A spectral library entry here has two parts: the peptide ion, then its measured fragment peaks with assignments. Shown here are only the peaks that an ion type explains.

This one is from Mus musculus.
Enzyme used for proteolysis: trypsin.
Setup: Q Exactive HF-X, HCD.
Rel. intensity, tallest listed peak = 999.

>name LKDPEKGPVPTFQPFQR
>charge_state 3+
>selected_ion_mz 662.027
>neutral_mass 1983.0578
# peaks
'175.119': 999 "y1"
'242.186': 215 "b2"
'357.213': 273 "b3"
'510.766': 178 "y8(2+)"
'547.298': 674 "y4"
'675.356': 187 "y5"
'814.433': 286 "y14(2+)"
'822.425': 277 "y6"
'923.474': 203 "y7"
'964.538': 258 "b9"
'1020.524': 755 "y8"
'1216.643': 95 "y10"
'1273.665': 238 "y11"
Estimated probability: 99%

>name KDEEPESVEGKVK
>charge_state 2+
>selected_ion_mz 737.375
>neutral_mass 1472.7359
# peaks
'129.102': 893 "y1-18"
'130.087': 95 "y1-17"
'147.113': 215 "y1"
'186.124': 191 "internal GK"
'226.119': 160 "b2-18"
'227.102': 96 "b2-17"
'244.129': 281 "b2"
'246.181': 274 "y2"
'315.167': 49 "internal EGK"
'355.161': 126 "b3-18"
'356.149': 40 "b3-17"
'373.172': 137 "b3"
'374.121': 66 "internal DEE"
'374.277': 51 "y3"
'431.297': 221 "y4"
'474.221': 61 "a4"
'484.204': 171 "b4-18"
'485.192': 77 "b4-17"
'486.772': 44 "y9(2+)"
'502.214': 384 "b4"
'542.246': 43 "internal PESVE"
'560.339': 101 "y5"
'599.269': 28 "b5"
'655.318': 82 "b12-18(2+)"
'664.321': 274 "b12(2+)"
'673.326': 157 "y12(2+)"
'728.373': 250 "precursor-18(2+)"
'728.867': 329 "precursor-17(2+)"
'815.336': 45 "b7"
'875.484': 43 "y8"
'896.393': 33 "b8-18"
'914.408': 115 "b8"
'954.523': 56 "y9-18"
'972.535': 999 "y9"
'1025.439': 22 "b9-18"
'1043.452': 157 "b9"
'1100.469': 98 "b10"
'1101.579': 140 "y10"
'1228.568': 163 "b11"
'1230.614': 185 "y11"
'1327.635': 83 "b12"
'1345.649': 281 "y12"
Estimated probability: 99%

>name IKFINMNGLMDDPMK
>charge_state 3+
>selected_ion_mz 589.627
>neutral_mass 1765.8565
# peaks
'129.102': 999 "y1-18"
'147.113': 279 "y1"
'375.206': 807 "y3"
'389.257': 91 "b3"
'490.231': 154 "y4"
'605.258': 268 "y5"
'736.300': 511 "y6"
'849.388': 55 "y7"
'901.472': 92 "b8-17"
'906.404': 135 "y8"
'1003.428': 26 "y9-17"
'1020.450': 76 "y9"
Estimated probability: 99%